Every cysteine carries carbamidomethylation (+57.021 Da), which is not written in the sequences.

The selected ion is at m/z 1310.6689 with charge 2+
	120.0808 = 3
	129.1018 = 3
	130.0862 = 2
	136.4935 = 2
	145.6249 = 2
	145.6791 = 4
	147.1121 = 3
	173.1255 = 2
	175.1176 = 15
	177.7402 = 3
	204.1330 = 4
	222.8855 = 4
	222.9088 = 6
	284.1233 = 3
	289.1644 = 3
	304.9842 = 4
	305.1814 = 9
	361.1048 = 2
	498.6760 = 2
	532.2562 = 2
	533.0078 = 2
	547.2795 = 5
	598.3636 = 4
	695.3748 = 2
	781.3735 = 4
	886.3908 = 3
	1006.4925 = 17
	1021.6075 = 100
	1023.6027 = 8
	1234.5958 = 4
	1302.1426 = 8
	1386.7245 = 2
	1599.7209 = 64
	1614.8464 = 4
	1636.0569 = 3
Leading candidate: FGNPLLVQDVESYDPVLNPVLNR with a sodium ion in place of a proton (+21.982 Da); the site is not settled
Est. probability: 40%
Precursor neutral mass: 2619.323 Da
What each peak is: [(120.0808, "immonium F"), (175.1176, "y1"), (289.1644, "y2"), (598.3636, "y5"), (695.3748, "y6-NH3"), (1006.4925, "b9"), (1021.6075, "y9"), (1234.5958, "b11"), (1302.1426, "precursor-NH3²⁺"), (1386.7245, "y12"), (1599.7209, "b14"), (1614.8464, "y14")]

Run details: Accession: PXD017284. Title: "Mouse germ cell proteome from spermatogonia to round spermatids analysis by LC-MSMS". Derived from Mus musculus. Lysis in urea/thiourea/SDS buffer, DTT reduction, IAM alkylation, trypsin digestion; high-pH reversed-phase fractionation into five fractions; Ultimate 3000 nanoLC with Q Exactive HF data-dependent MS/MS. The protein sample was treated with trypsin for digestion. MS2 spectra: HCD, acquired on Q Exactive HF.